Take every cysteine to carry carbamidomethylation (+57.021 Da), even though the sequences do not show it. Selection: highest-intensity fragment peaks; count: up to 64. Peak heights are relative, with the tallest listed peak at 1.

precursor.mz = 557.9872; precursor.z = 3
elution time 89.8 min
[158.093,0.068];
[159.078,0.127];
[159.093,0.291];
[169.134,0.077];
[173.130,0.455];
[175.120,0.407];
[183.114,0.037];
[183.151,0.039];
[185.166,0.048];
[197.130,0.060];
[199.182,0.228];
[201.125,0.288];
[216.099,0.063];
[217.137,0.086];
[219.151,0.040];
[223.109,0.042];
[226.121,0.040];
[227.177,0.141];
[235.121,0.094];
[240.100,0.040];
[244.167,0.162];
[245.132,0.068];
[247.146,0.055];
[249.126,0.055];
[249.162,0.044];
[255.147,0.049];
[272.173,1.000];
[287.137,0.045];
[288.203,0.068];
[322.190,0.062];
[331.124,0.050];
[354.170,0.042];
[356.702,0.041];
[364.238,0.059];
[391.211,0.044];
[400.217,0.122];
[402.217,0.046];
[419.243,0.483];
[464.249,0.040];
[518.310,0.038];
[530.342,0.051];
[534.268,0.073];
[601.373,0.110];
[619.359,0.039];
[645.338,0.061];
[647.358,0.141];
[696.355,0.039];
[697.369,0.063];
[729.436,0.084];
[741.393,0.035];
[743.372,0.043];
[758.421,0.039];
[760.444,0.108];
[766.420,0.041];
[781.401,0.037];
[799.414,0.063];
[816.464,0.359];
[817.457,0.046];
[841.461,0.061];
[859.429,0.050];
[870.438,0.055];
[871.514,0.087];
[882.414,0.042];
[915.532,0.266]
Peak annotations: 175.120: y1, 322.190: y2, 419.243: y3, 534.268: y4, 647.358: y5, 760.444: y6, 227.177: b2, 364.238: b3, 356.702: b6^2, 400.217: b7^2, 158.093: y1-NH3, 402.217: y3-NH3, 391.211: b7-H2O^2, 199.182: a2
Possible identities:
* ILHPHNSLLLDPFR - 0.99
PTMs: none; Monoisotopic mass: 1670.9257 Da; Precursor error: +8.4 ppm; Explained intensity: 28%; Backbone bonds with an ion: 10 of 13

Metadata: Origin (species): Bombyx mori. The sample was digested using trypsin. The fragmentation method was HCD, and the measurements were made on Orbitrap Exploris 480.